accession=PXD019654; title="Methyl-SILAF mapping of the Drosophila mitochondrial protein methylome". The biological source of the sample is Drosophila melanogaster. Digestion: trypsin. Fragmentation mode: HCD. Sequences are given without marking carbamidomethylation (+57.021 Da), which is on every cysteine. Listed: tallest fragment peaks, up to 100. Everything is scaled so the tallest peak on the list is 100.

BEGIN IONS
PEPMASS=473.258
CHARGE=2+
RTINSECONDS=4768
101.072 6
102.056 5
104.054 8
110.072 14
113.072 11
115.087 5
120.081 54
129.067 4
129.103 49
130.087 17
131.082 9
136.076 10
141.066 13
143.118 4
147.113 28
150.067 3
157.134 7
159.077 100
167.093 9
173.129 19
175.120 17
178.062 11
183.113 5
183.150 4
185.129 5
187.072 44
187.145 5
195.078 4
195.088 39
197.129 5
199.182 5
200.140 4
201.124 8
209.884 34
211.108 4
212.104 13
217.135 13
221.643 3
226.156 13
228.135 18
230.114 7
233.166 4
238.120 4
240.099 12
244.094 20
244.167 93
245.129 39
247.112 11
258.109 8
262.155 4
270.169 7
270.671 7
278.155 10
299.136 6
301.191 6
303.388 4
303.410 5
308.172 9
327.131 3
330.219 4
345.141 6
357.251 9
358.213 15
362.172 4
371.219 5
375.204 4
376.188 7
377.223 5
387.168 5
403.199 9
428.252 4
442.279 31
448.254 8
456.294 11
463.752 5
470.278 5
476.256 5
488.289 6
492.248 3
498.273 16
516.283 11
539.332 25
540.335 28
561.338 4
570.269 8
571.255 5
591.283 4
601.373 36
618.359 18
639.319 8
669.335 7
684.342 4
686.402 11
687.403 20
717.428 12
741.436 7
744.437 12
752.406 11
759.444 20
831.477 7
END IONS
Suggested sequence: DAGTPFIPK
Match confidence: high, 99%
PTMs: none; Formula: C44H68N10O13; Calculated monoisotopic mass: 944.4967 Da; Explained intensity: 43%; Bond coverage: 6 of 8; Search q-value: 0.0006; From protein: Carboxylic ester hydrolase (alpha-Est7, Q9VIB5); Location: 371-379; Measured neutral mass: 944.501 Da; Peptide ends: one end was not made by the enzyme; Stretches of unproven order: D1-A2, P5-F6
Fragment ions: F immonium = 120.081, y1-H2O = 129.103, y1-NH3 = 130.087, y1 = 147.113, a2 = 159.077, b2 = 187.072, int(AGT-H2O) = 212.104, y2-H2O = 226.156, int(AGT) = 230.114, b3 = 244.094, y2 = 244.167, y5++ = 301.191, b4-H2O = 327.131, b4 = 345.141, y3 = 357.251, int(PFI) = 358.213, y7-H2O++ = 371.219, int(GTPF) = 403.199, b6-H2O = 571.255, y5 = 601.373, b7-H2O = 684.342, y7-H2O = 741.436, y7 = 759.444